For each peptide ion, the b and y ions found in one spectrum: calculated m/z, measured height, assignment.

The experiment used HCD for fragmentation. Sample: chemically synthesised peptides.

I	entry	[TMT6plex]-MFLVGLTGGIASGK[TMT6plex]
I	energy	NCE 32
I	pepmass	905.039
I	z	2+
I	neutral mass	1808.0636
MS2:
(361.211,0.56) (b1)
(376.276,0.16) (y1)
(433.297,0.27) (y2)
(508.279,0.68) (b2)
(520.329,0.37) (y3)
(591.366,0.44) (y4)
(621.363,1.00) (b3)
(704.450,0.08) (y5)
(720.432,0.86) (b4)
(761.472,0.16) (y6)
(777.453,0.39) (b5)
(818.493,0.44) (y7)
(890.537,0.34) (b6)
(919.541,0.45) (y8)
(991.585,0.17) (b7)
(1032.625,0.13) (y9)
(1048.606,0.05) (b8)
(1089.646,0.67) (y10)
(1105.628,0.08) (b9)
(1188.715,0.28) (y11)
(1218.712,0.10) (b10)
(1289.749,0.06) (b11)
(1301.799,0.13) (y12)
(1376.781,0.03) (b12)
(1433.802,0.01) (b13)
(1448.867,0.13) (y13)

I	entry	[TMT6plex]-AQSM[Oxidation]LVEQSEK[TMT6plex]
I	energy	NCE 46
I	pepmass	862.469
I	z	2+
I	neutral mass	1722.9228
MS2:
(301.207,1.00) (b1)
(376.276,0.54) (y1)
(429.266,0.64) (b2)
(505.318,0.20) (y2)
(516.298,0.67) (b3)
(592.350,0.26) (y3)
(663.333,0.08) (b4)
(720.409,0.14) (y4)
(776.417,0.05) (b5)
(849.452,0.14) (y5)
(875.486,0.02) (b6)
(948.520,0.06) (y6)
(1004.528,0.01) (b7)
(1061.604,0.03) (y7)

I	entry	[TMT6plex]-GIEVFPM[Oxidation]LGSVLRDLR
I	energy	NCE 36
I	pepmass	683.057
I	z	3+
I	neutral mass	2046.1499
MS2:
(175.119,0.12) (y1)
(287.192,0.03) (b1)
(288.203,1.00) (y2)
(400.276,0.03) (b2)
(403.230,0.01) (y3)
(514.814,0.02) (y9++)
(529.318,0.11) (b3)
(628.387,0.17) (b4)
(775.455,0.17) (b5)
(880.484,0.17) (b14++)
(880.990,0.15) (y15++)
(915.537,0.05) (y8)

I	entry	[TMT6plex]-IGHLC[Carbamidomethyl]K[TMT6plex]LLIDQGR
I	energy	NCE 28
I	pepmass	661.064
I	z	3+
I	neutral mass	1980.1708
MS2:
(175.119,0.10) (y1)
(232.140,0.02) (y2)
(343.254,0.12) (b1)
(360.199,0.91) (y3)
(400.276,0.03) (b2)
(475.226,0.04) (y4)
(537.335,0.06) (b3)
(584.357,0.09) (b6++)
(586.372,0.15) (y8++)
(588.310,0.03) (y5)
(640.899,0.12) (b7++)
(666.387,0.06) (y9++)
(697.441,0.11) (b8++)
(701.394,0.05) (y6)
(722.929,0.08) (y10++)
(753.983,0.07) (b9++)
(791.458,0.07) (y11++)
(811.497,1.00) (b10++)
(814.478,0.03) (y7)
(819.969,0.18) (y12++)
(875.526,0.03) (b11++)

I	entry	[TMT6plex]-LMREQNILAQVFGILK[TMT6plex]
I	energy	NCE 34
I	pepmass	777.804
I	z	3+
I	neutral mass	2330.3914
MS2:
(376.276,0.47) (y1)
(489.360,0.37) (y2)
(501.274,0.05) (b6++)
(557.816,0.21) (b7++)
(602.444,0.11) (y3)
(614.358,0.39) (b8++)
(649.876,0.32) (b9++)
(659.465,0.45) (y4)
(713.906,1.00) (b10++)
(759.438,0.08) (b4)
(763.440,0.58) (b11++)
(806.534,0.68) (y5)
(836.974,0.13) (b12++)
(865.485,0.29) (b13++)
(887.497,0.05) (b5)
(905.602,0.18) (y6)
(922.027,0.08) (b14++)
(978.569,0.05) (b15++)
(1033.661,0.05) (y7)
(1114.624,0.05) (b7)
(1298.745,0.05) (b9)

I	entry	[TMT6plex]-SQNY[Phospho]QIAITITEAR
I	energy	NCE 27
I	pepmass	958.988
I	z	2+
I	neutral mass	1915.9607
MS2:
(175.119,0.49) (y1)
(246.156,0.85) (y2)
(317.202,0.37) (b1)
(375.199,0.17) (y3)
(445.261,0.41) (b2)
(476.246,0.46) (y4)
(559.304,0.14) (b3)
(589.330,0.20) (y5)
(690.378,1.00) (y6)
(802.333,0.16) (b4)
(803.462,0.28) (y7)
(874.499,0.52) (y8)
(987.583,0.15) (y9)
(1043.476,0.46) (b6)
(1114.513,0.33) (b7)
(1227.597,0.62) (b8)
(1328.645,0.10) (b9)
(1472.714,0.28) (y12)
(1671.819,0.17) (b12)
(1742.856,0.12) (b13)

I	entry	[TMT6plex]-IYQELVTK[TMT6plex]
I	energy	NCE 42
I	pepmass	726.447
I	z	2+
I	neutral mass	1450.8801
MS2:
(343.254,1.00) (b1)
(376.276,0.52) (y1)
(477.323,0.65) (y2)
(506.318,0.37) (b2)
(576.392,0.30) (y3)
(634.376,0.30) (b3)
(689.476,0.19) (y4)
(763.419,0.53) (b4)
(818.518,0.12) (y5)
(876.503,0.29) (b5)
(946.577,0.07) (y6)
(975.571,0.13) (b6)
(1076.619,0.03) (b7)
(1109.640,0.12) (y7)

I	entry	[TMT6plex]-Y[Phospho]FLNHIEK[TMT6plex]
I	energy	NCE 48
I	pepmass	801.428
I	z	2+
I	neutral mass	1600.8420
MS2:
(376.276,0.48) (y1)
(473.200,1.00) (b1)
(492.731,0.02) (b5++)
(505.318,0.45) (y2)
(618.402,0.23) (y3)
(620.268,0.45) (b2)
(733.352,0.23) (b3)
(755.461,0.08) (y4)
(847.395,0.41) (b4)
(869.504,0.03) (y5)
(984.454,0.08) (b5)

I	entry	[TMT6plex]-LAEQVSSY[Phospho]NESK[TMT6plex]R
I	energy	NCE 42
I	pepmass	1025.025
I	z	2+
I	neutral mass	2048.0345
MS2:
(175.119,0.35) (y1)
(343.254,1.00) (b1)
(414.291,0.60) (b2)
(532.377,0.13) (y2)
(543.334,0.69) (b3)
(619.409,0.36) (y3)
(671.393,0.75) (b4)
(748.451,0.07) (y4)
(770.461,0.30) (b5)
(857.493,0.14) (b6)
(862.494,0.05) (y5)
(944.525,0.07) (b7)
(1279.588,0.10) (y8)
(1378.656,0.05) (y9)

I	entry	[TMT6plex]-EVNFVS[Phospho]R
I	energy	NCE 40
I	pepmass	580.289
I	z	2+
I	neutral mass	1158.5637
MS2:
(175.119,0.29) (y1)
(359.213,0.50) (b1)
(458.281,0.35) (b2)
(572.324,1.00) (b3)
(719.393,0.43) (b4)
(818.461,0.07) (b5)